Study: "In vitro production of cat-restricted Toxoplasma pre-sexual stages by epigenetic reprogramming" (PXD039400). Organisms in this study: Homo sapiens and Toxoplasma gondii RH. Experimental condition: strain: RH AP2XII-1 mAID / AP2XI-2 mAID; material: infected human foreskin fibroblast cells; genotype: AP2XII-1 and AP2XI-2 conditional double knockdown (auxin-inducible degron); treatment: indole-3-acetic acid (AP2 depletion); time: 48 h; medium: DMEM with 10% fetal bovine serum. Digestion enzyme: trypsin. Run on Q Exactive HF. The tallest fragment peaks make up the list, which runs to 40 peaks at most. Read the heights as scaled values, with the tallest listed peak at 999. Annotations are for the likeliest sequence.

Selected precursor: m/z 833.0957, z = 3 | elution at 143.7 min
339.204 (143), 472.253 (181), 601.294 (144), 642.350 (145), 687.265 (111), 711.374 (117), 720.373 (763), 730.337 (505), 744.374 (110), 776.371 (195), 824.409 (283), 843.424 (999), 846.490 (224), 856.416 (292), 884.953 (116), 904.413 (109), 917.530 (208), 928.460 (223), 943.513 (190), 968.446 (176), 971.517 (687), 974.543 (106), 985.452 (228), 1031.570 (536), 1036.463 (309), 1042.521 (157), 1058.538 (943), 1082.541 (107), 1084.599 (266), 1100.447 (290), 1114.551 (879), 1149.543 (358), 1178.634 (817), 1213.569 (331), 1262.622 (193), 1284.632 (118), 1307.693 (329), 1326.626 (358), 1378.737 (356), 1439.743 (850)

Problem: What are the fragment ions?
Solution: 472.253 is y4; 601.294 is y5 +E; 730.337 is y6 +E; 843.424 is y7 +I; 971.517 is y8 +K; 1084.599 is y9 +L; 1439.743 is y12 +PEE; 720.373 is y12^2+; 884.953 is y15^2+ +TLD; 928.460 is y16^2+ +S; 1042.521 is y18^2+ +DI; 642.350 is b6; 943.513 is b9 +STL; 1058.538 is b10 +D; 1284.632 is b12 +PE; 711.374 is b7-H2O

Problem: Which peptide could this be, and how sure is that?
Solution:
* KADVDISTLDPEELKIEEPAER, probability 0.99

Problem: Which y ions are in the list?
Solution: y4, y5, y6, y7, y8, y9, y12, y15, y16 and y18.

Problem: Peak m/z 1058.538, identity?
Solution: At m/z 1058.538 the ion is b10, which denotes the first 10 residues (KADVDISTLD), charge 1+.